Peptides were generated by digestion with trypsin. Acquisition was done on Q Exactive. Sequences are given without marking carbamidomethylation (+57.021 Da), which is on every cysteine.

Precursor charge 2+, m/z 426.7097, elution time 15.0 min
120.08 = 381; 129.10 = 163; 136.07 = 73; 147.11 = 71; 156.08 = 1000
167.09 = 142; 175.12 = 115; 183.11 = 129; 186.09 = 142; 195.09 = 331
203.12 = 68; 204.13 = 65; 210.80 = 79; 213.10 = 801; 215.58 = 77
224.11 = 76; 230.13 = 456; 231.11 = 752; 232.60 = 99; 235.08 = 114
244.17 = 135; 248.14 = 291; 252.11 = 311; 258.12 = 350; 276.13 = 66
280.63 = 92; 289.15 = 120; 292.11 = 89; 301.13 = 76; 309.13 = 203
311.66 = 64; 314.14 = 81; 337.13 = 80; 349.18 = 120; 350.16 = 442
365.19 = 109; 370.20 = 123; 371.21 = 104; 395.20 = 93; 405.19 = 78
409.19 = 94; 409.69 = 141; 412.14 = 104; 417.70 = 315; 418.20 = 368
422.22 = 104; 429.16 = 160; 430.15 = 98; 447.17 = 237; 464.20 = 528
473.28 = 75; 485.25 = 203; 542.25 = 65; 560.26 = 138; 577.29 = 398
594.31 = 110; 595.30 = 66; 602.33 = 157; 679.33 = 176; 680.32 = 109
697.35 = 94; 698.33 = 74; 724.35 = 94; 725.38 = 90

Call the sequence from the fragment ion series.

Neutral mass 851.405 Da (precursor m/z 426.7097, 2+).

For the y series, read from the C-terminus and start from water plus a proton (19.018):
y1 156.08: +137.06 = H
y2 213.10: +57.02 = G
y3 350.16: +137.06 = H
y4 464.20: +114.04 = N
y5 577.29: +113.09 = L/I
y6 724.35: +147.06 = F
Interval from the last y ion to the full peptide (MH+): 128.06 = Q

b-ion series, N-terminus onward, starting at 1.007 (a proton):
b2 276.13: +275.12 = perhaps F + Q, or K + M(+15.99) (order unknown)
b? 697.35: +421.22 = an unread stretch
What remains between the final b ion and the whole peptide (MH+, less water)? 137.05 = H

We match the spectrum to QFINHGH, calculated mass 851.404 Da. The mass differences alone cannot distinguish L from I.

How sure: very strong, 99%
Fragment annotation: [(120.08, "immonium F"), (156.08, "y1"), (195.09, "y2-H2O"), (213.10, "y2"), (232.60, "y4 2+"), (248.14, "a2"), (252.11, "internal NH"), (258.12, "b2-H2O"), (276.13, "b2"), (280.63, "y5-NH3 2+"), (289.15, "y5 2+"), (309.13, "internal NHG"), (311.66, "b5-H2O 2+"), (349.18, "b6 2+"), (350.16, "y3"), (365.19, "internal INH"), (371.21, "b3-H2O"), (417.70, "parent-H2O 2+"), (418.20, "parent-NH3 2+"), (422.22, "internal INHG"), (447.17, "y4-NH3"), (464.20, "y4"), (485.25, "b4-H2O"), (560.26, "y5-NH3"), (577.29, "y5"), (679.33, "b6-H2O"), (680.32, "b6-NH3"), (697.35, "b6"), (724.35, "y6")]